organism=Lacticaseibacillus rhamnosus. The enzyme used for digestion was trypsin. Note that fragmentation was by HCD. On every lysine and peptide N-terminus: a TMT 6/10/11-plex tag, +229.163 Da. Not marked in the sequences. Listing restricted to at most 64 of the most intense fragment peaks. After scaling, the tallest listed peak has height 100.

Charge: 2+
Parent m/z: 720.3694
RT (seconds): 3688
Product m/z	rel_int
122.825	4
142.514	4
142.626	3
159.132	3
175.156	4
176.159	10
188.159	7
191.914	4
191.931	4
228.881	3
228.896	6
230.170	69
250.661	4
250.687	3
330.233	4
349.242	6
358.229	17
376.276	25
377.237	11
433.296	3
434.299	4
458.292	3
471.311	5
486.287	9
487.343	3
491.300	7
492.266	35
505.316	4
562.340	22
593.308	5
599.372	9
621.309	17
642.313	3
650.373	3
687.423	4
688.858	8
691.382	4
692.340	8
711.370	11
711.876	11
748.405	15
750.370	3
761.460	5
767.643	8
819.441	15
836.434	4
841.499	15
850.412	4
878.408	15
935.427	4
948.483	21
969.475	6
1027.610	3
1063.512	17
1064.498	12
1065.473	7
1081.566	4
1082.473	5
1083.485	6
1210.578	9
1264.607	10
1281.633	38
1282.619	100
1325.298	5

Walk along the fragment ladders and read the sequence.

The precursor, m/z 720.3694 with charge state 2+, has neutral mass 1438.724 Da.

The y series goes from the C-terminus, and its starting value is water plus a proton (19.018):
y1 376.276: +357.258 = K(+229.16)
y2 505.316: +129.040 = E
y3 562.340: +57.024 = G
y4 691.382: +129.042 = E
y5 748.405: +57.023 = G
y6 819.441: +71.036 = A
y7 948.483: +129.042 = E
y8 1063.512: +115.029 = D
Interval from the last y ion to the full peptide (MH+): 376.22 = F with the terminal +229.16

For the b series, read from the N-terminus and start from a proton (1.007):
b1 377.237: +376.230 = F with the terminal +229.16
b2 492.266: +115.029 = D
b3 621.309: +129.043 = E
b4 692.340: +71.031 = A
b ion 878.408: +186.068 = perhaps W, or A + D, or E + G (order unknown)
b ion 935.427: +57.019 = G
Last b -> MH+ - H2O (whole peptide): 486.29 = perhaps E + K(+229.16) (order unknown)

Peptide matched to the spectrum: FDEAGEGEK, computed mass 1438.735 Da.

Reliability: probable, 90%
Ion assignments: 230.170: tag ion, 492.266: b2, 376.276: y1, 562.340: y3, 948.483: y7, 621.309: b3, 1063.512: y8, 878.408: b6, 748.405: y5, 819.441: y6, 711.876: prec-H2O(2+) 13C, 377.237: b1, 711.370: prec-H2O(2+), 692.340: b4, 349.242: a1, 593.308: a3, 505.316: y2, 691.382: y4, 850.412: a6, 935.427: b7